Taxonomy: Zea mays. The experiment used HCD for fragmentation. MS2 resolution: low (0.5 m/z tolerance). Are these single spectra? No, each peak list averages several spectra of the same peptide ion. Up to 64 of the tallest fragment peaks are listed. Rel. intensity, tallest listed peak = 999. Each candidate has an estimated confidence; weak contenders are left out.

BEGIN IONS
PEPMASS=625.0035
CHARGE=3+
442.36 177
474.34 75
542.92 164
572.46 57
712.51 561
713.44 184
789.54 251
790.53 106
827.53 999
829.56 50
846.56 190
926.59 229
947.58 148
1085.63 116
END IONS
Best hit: RM(ox)SVTVVGTVDGGRPPTK (confidence 90%)
Theoretical neutral mass: 1871.9887 Da; Explained intensity: 96%; Residues the ladder does not order: R1-V7, G12-R14, P15-K18
Peak assignments:
y4+: 442.36
b9++: 474.34
y11++: 542.92
b11-H2O++: 572.46
y7+: 712.51
y7+ iso1: 713.44
b7+: 789.54
b7+ iso1: 790.53
y8+: 827.53
b8-NH3+: 829.56
b8+: 846.56
y9+: 926.59
b9+: 947.58